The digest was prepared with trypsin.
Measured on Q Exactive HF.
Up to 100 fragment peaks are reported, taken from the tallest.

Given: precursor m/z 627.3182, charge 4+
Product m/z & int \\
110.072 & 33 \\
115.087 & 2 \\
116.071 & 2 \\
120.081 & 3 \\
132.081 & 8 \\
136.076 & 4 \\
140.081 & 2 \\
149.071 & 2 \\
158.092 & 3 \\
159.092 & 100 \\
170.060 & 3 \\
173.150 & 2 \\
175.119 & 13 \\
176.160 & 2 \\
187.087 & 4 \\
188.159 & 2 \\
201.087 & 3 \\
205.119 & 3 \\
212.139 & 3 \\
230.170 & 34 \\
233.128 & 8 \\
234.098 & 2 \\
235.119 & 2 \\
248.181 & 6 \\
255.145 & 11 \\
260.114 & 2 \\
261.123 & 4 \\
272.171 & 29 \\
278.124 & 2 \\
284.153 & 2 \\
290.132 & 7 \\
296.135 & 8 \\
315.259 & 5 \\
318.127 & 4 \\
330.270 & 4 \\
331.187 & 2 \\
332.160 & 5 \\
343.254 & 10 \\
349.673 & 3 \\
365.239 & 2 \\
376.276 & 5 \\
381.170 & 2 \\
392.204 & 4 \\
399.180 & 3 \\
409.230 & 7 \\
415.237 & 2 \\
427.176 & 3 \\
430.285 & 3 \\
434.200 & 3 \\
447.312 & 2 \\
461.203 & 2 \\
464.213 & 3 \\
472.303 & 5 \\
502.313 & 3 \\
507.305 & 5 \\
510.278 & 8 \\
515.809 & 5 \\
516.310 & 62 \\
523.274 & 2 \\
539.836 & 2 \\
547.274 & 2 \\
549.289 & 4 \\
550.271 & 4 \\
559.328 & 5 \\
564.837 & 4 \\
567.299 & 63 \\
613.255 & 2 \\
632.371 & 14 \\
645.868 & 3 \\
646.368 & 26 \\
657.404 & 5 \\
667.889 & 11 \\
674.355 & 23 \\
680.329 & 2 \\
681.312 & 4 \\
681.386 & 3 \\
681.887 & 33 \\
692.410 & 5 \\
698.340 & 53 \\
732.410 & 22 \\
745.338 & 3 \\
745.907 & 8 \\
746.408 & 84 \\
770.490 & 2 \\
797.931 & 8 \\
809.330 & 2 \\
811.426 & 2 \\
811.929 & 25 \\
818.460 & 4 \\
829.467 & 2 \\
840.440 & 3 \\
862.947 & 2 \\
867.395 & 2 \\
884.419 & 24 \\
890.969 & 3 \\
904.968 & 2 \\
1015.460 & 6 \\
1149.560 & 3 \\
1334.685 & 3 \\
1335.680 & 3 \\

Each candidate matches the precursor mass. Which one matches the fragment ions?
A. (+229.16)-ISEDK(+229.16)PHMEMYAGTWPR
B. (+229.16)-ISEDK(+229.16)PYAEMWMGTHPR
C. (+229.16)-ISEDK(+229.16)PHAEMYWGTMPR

B, (+229.16)-ISEDK(+229.16)PYAEMWMGTHPR.

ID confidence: almost certain
Interpreted peaks:
175.119  y1
272.171  y2
409.230  y3
205.119  y3^2
510.278  y4
567.299  y5
284.153  y5^2
698.340  y6
349.673  y6^2
884.419  y7
1015.460  y8
343.254  b1
430.285  b2
559.328  b3
674.355  b4
516.310  b5^2
564.837  b6^2
646.368  b7^2
681.887  b8^2
746.408  b9^2
811.929  b10^2
904.968  b11^2
158.092  y1-17
255.145  y2-17
392.204  y3-17
549.289  y5-18
550.271  y5-17
680.329  y6-18
681.312  y6-17
867.395  y7-17
434.200  y7-17^2
507.305  b5-18^2
315.259  a1
201.087  int(AE)
233.128  int(PY-28)
235.119  int(HP)
261.123  int(PY)
278.124  int(GTH-18)
290.132  int(MW-28)
296.135  int(GTH)
318.127  int(MW)
332.160  int(PYA)
427.176  int(MGTH)
461.203  int(PYAE)
110.072  H immonium
136.076  Y immonium
159.092  W immonium
230.170  intact tag
Another precursor seems to contribute: (+229.16)-GEMM(+15.99)DLQHGSLFLR [z=3] - b3 547.274, y6 692.410, b5 809.330, y7 829.467